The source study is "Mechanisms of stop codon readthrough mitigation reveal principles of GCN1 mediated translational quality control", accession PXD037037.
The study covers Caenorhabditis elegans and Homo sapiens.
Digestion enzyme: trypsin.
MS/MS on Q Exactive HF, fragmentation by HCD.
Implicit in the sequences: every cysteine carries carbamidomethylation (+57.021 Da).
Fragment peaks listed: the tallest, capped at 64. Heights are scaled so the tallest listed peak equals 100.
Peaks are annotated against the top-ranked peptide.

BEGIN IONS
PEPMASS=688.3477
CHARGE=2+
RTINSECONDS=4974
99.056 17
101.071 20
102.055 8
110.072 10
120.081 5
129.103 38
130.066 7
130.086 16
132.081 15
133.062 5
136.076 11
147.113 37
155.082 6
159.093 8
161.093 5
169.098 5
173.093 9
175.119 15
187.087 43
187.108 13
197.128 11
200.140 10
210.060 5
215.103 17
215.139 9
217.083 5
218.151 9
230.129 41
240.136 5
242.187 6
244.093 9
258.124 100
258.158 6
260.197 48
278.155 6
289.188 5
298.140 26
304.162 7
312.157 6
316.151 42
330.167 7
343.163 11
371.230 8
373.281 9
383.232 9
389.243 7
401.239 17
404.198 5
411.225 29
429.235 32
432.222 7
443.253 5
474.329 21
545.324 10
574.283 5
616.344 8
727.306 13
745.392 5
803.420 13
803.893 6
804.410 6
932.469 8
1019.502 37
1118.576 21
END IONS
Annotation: y1 +K = 147.113; y2 +L = 260.197; y3 +E = 389.243; y8 = 803.420; y9 +E = 932.469; y10 +S = 1019.502; y11 +V = 1118.576; b2 +AW = 258.124; y1-H2O = 129.103; y1-NH3 = 130.086; y2-H2O = 242.187; y3-H2O = 371.230; b7-NH3 = 727.306; a2 = 230.129; int VSE-H2O = 298.140; int VSE = 316.151; imm. E = 102.055; imm. W = 159.093
Proposed peptide: AWVSENGSGVELK
Assignment confidence: very high
Modifications: none | Calculated monoisotopic mass: 1374.6779 Da | Bonds covered: 7 of 12 | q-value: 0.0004 | Source protein: Reticulon-4-interacting protein 1, mitochondrial (rad-8, Q4W4Z2) | Residues: 20-32 | Precursor neutral mass: 1374.681 Da